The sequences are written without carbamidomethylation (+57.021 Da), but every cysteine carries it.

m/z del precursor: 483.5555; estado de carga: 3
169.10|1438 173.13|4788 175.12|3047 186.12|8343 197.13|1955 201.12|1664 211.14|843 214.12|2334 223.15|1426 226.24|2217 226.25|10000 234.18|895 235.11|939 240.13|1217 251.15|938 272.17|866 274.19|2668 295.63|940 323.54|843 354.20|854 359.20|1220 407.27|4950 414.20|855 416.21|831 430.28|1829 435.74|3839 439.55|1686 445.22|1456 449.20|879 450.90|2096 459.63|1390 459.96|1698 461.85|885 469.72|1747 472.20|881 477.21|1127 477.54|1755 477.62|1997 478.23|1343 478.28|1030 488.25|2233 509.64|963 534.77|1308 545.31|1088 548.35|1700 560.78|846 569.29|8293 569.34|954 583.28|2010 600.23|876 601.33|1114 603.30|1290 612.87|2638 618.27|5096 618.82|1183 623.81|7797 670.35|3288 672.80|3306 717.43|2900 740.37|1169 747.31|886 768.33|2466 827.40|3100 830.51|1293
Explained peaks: 175.12 y(1), 603.30 y(5), 740.37 y(6), 827.40 y(7), 414.20 y(7) 2+, 478.23 y(8) 2+, 534.77 y(9) 2+, 618.27 y(10) 2+, 214.12 b(2), 469.72 y(8)-NH3 2+, 569.29 y(10)-H3PO4 2+, 618.82 y(11)-H3PO4 2+, 186.12 a(2), 450.90 prec-H3PO4 3+
ID: NVS[Phospho]LQSHEDLAR
Posterior probability: 99%
Lower-ranked matches: none close
Elemental formula: C56H94N19O24P | Calculated mass: 1447.6457 Da | Neutral mass: 1447.645 Da | Residues the ladder does not order: N1-V2, E8-A11

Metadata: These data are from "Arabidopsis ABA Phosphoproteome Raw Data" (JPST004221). Species sampled: Arabidopsis thaliana. Sample conditions: strain: Col-0; genotype: wild type; material: root; treatment: abscisic acid (ABA); dose: 50 µM; time: 0 min; extract: phosphopeptide enrichment (HAMMOC). Cleavage enzyme: trypsin. Tandem mass spectra were obtained on Q Exactive by means of HCD fragmentation.